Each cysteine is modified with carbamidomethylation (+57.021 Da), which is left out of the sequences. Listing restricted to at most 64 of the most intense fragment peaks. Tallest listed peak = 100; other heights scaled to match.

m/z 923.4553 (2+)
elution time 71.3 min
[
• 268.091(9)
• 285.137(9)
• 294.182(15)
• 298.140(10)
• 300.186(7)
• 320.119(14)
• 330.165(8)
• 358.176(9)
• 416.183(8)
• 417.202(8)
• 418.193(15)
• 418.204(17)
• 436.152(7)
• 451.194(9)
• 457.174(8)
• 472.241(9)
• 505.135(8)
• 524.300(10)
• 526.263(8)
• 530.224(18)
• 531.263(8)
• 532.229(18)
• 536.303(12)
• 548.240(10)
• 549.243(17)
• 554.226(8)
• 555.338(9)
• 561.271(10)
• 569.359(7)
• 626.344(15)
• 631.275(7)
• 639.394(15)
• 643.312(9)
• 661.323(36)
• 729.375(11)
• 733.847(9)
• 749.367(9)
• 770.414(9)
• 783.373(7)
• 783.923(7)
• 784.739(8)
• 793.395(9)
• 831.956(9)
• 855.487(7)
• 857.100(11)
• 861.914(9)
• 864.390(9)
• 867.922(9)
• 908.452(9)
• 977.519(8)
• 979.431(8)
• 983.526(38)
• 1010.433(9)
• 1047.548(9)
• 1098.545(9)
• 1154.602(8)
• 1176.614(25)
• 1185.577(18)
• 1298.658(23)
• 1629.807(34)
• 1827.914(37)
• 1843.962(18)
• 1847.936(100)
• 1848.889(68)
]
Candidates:
* TDLSMISDEN[+0.9840]GKFIFK (80%)
* none of these (20%)
Neutral mass: 1844.896 Da
Explained peaks:
294.182 → y_2
983.526 → y_8
1098.545 → y_9
1185.577 → y_10
1298.658 → y_11
1629.807 → y_14
330.165 → b_3
417.202 → b_4
548.240 → b_5
661.323 → b_6
530.224 → b_5-H2O
643.312 → b_6-H2O

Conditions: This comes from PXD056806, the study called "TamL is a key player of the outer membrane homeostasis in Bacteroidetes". The sample was sourced from Flavobacterium johnsoniae. The sample: medium: CYE medium. Digested with trypsin. The peptides were measured on timsTOF Pro.